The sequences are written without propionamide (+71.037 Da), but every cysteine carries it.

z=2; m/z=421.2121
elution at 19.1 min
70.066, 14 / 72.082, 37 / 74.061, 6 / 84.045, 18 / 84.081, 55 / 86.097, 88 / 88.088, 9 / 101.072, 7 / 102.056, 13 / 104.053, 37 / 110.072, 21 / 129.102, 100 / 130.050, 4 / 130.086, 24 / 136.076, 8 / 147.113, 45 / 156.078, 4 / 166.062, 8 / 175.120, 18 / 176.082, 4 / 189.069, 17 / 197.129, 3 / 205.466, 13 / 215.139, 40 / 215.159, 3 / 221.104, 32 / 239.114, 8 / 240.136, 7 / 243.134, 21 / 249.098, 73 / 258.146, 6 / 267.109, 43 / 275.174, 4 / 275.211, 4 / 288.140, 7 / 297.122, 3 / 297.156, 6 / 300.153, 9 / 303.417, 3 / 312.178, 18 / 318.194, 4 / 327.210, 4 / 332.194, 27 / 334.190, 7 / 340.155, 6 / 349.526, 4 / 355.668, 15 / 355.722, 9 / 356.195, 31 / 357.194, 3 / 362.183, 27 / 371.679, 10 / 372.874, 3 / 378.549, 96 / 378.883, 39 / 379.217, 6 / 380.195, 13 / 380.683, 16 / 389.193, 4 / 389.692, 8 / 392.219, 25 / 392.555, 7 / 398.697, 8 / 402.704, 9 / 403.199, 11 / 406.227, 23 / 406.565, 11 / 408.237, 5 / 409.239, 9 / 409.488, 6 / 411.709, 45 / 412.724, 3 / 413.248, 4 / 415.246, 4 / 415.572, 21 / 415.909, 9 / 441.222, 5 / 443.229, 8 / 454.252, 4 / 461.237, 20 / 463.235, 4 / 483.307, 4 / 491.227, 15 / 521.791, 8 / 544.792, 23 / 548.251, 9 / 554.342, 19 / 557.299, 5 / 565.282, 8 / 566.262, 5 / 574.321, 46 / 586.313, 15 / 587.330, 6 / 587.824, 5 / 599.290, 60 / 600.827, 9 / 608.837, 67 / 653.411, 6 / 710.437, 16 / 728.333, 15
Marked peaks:
ion	m/z
y1	175.120
y2	312.178
y3	441.222
y5	599.290
y6	728.333
b2	243.134
b3	300.153
y6-18^2	355.668
a2	215.139
immonium T	74.061
immonium E-18	84.045
immonium L/I	86.097
immonium E	102.056
immonium H	110.072
Possible sequences:
* LEGTEHR, probability 0.95
Modifications: none | Chemical formula: C34H56N12O13 | Error: +0.8 ppm | Intensity explained: 20% | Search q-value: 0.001 | Protein: Probable ATP-dependent RNA helicase DDX10 (DDX10, Q13206) | Position in protein: 566-572 | Organism: Homo sapiens | Observed mass: 840.410 Da | Order not shown by the fragments: none

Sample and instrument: In terms of species, the sample is from Homo sapiens. Sample conditions: material: anti-Flag immunoprecipitate from whole-cell lysate; extract: Flag affinity pull-down, SDS-PAGE gel bands. Protein digestion was performed with trypsin. Instrument and fragmentation method: Q Exactive HF, HCD.